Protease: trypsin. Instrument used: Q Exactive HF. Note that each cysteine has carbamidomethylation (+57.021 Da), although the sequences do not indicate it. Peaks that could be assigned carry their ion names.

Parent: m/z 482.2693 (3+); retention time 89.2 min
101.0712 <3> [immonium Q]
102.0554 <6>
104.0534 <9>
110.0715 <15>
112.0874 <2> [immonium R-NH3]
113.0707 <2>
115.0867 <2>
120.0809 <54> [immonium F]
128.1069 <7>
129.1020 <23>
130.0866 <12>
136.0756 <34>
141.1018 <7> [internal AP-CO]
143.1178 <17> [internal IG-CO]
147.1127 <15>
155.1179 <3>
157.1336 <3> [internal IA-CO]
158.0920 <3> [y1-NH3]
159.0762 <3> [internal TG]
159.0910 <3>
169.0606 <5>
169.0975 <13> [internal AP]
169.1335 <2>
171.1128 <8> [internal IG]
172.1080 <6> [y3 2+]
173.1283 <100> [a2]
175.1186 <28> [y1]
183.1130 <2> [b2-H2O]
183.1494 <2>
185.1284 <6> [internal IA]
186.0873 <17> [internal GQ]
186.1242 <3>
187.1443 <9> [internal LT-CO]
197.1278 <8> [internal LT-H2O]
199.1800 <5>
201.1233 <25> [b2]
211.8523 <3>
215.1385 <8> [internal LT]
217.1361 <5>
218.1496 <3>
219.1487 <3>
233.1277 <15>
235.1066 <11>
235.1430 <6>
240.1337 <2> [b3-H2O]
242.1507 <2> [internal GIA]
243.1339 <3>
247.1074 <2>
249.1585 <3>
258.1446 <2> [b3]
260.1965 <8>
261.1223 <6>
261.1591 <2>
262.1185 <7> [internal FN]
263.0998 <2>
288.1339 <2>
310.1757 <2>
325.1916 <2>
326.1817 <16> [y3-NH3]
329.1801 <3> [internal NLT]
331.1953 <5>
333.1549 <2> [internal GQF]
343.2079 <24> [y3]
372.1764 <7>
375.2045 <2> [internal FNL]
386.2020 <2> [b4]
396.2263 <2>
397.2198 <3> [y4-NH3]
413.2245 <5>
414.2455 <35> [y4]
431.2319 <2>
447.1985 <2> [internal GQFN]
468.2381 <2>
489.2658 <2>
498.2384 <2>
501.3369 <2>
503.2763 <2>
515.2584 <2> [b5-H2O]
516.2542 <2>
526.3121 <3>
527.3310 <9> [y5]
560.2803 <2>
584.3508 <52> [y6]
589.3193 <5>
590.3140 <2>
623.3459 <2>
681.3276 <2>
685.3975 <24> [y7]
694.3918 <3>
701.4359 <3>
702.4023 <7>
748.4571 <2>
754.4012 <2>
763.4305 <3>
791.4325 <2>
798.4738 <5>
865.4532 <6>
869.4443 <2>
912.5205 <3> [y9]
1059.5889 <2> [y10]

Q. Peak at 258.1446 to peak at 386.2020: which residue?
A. The spacing of 128.0574 matches glutamine (Q), whose residue mass is 128.0586.

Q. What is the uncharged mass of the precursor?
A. 1443.786 Da, which is the difference m/z − 1.00728 multiplied by 3.

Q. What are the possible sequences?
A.
- SIGQFNLTGIAPAR [very high, 99%]

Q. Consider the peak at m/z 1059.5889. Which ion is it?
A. Peak m/z 1059.5889 -> y10: the last 10 residues (FNLTGIAPAR), charge 1+.

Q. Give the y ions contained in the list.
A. y1, y3, y4, y5, y6, y7, y9 and y10.

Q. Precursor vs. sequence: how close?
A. The computed m/z is 482.2684; the error is therefore +1.8 ppm.

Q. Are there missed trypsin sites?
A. The peptide contains none.